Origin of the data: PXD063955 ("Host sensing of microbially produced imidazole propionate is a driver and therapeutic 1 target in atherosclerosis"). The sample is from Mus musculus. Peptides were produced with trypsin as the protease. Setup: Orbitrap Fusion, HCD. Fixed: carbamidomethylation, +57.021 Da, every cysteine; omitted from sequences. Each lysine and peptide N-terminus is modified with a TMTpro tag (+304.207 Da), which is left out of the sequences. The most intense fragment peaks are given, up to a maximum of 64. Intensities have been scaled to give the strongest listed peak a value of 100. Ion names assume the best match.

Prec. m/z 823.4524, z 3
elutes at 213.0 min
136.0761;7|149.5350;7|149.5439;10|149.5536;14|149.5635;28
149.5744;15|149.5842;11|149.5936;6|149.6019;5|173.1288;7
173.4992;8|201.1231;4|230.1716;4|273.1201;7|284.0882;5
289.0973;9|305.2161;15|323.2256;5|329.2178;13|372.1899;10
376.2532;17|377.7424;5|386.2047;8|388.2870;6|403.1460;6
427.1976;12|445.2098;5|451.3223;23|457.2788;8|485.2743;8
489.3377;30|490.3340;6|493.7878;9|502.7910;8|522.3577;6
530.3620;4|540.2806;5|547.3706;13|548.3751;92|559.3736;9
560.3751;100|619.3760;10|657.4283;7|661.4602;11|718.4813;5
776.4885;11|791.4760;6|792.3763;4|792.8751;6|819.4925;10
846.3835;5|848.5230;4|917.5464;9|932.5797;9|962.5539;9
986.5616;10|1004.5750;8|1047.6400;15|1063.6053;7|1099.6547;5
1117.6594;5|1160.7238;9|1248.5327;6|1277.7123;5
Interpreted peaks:
mz,ion
451.3223,y1
548.3751,y2
661.4602,y3
776.4885,y4
962.5539,y6
1063.6053,y7
376.2532,b1
489.3377,b2
560.3751,b3
657.4283,b4
917.5464,b6
1004.5750,b7
1117.6594,b8
530.3620,y2-H2O
986.5616,b7-H2O
1099.6547,b8-H2O
173.1288,internal SL-CO
201.1231,internal SL
289.0973,internal CQ
403.1460,internal TGED
445.2098,internal PPYS
136.0761,imm. Y
305.2161,whole tag
Peptide matches:
1) AIAPPYSLCQTGEDLPK	99%
Modified residues: only the fixed ones | Protein's organism: Mus musculus | Order not shown by the fragments: P5-Y6, C9-Q10, G12-E13